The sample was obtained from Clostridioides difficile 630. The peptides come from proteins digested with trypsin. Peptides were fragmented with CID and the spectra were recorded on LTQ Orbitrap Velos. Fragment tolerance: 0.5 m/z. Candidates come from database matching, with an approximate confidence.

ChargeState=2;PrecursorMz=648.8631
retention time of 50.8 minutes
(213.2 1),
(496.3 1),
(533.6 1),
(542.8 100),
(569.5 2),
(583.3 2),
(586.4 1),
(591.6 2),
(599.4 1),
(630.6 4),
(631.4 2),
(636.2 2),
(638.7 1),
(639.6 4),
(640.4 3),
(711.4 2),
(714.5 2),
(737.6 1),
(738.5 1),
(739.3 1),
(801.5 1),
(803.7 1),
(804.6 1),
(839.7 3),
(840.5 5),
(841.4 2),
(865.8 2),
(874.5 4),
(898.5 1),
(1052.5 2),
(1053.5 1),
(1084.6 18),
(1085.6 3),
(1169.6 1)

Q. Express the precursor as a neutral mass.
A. The value is 1295.712 Da, the product of (m/z − 1.00728) and 2.

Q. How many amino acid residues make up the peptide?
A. It contains 11 residues.

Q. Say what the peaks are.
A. 496.3 y4, 711.4 y6 +QS, 874.5 y7 +Y, 1084.6 y9 +PL, 542.8 y9^2, 586.4 b5, 1085.6 y9 iso1

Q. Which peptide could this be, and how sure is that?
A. VLPLYQSTTFK
How sure: 99%
Not ruled out: nothing close

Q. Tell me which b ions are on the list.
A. b5.

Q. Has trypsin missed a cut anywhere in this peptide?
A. None present.